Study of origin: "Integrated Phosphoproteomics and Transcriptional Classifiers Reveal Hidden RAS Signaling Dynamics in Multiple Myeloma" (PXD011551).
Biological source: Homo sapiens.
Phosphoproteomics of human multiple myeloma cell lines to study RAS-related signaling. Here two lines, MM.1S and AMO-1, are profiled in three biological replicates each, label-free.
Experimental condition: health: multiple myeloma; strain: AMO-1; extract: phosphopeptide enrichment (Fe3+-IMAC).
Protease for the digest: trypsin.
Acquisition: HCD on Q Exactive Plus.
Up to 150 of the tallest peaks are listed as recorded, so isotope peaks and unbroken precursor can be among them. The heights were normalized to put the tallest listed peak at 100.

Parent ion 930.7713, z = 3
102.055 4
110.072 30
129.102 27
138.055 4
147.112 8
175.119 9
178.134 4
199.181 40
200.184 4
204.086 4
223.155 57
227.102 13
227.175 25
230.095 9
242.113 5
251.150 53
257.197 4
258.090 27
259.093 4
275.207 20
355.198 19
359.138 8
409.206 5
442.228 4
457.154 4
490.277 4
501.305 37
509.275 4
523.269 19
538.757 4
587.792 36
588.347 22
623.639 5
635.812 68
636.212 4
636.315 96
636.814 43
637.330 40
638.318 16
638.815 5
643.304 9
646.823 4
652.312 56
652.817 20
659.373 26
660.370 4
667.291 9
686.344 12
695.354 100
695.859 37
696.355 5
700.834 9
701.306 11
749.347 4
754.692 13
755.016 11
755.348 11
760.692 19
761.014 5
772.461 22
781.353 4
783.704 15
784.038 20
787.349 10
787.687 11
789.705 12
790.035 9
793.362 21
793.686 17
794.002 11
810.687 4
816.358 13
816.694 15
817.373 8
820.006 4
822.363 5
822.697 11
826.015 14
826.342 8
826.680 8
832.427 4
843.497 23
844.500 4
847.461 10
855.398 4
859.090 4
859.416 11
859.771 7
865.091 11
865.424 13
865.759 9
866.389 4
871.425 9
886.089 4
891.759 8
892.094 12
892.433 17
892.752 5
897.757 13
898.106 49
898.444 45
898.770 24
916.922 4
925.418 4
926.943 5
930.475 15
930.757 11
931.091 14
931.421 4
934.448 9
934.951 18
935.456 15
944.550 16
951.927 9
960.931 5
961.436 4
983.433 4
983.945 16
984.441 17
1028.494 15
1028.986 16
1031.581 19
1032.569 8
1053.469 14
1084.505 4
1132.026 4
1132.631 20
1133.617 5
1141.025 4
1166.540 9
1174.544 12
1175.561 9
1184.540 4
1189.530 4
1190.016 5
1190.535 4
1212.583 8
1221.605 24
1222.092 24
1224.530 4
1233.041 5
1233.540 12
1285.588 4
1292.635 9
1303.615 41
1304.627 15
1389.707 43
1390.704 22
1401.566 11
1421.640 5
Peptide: HIKEEPLS(ph)EEEPC(cam)TSTAIASPEKK - 0.99
Mods: phosphorylation on S8 and carbamidomethylation on C13
Elemental formula: C115H189N30O46PS
Calculated mass: 2789.2831 Da
Mass error: +3.2 ppm
Source protein: Nucleolar protein 58 (NOP58, Q9Y2X3)
Protein positions: 495-518
Organism: Homo sapiens
Neutral mass: 2789.292 Da
Residues whose order the peaks leave open: H1-I2, K3-E5, P6-L7, S8-E11, P21-E22
Fragment assignments:
695.354 → y(13)^2+
223.155 → a(2)
652.312 → b(11)-H3PO4^2+
251.150 → b(2)
898.106 → parent-H3PO4^3+
898.444 → parent-H3PO4^3+ M+1
1389.707 → y(13)
1303.615 → b(11)-H3PO4
637.330 → b(5)
695.859 → y(13)^2+ M+1
501.305 → y(4)
587.792 → b(10)-H3PO4^2+
110.072 → imm H
258.090 → internal-PC(cam)
129.102 → y(1)-H2O
659.373 → y(6)
1221.605 → y(22)-H3PO4^2+
843.497 → y(8)
772.461 → y(7)
588.347 → y(5)
1390.704 → y(13) M+1
275.207 → y(2)
1132.631 → y(11)
652.817 → b(11)-H3PO4^2+ M+1
523.269 → b(9)-H3PO4^2+
1031.581 → y(10)
355.198 → internal-PEK
638.318 → y(12)-NH3^2+
944.550 → y(9)
1304.627 → b(11)-H3PO4 M+1
1028.494 → y(19)-H3PO4^2+
227.102 → internal-EP
686.344 → y(13)-H2O^2+
1401.566 → b(11)
701.306 → b(11)^2+
847.461 → b(7)
230.095 → internal-PC(cam)-CO
700.834 → b(12)-H3PO4^2+
1292.635 → y(12)
359.138 → internal-PC(cam)T
147.112 → y(1)
696.355 → y(13)^2+ M+2
960.931 → b(17)-H3PO4^2+
638.815 → y(12)-NH3^2+ M+1
259.093 → internal-EE
490.277 → b(4)-H2O
646.823 → y(12)^2+
442.228 → internal-SPEK
961.436 → b(17)-H3PO4^2+ M+1
102.055 → imm E
257.197 → y(2)-H2O
844.500 → y(8) M+1
925.418 → b(16)-H3PO4^2+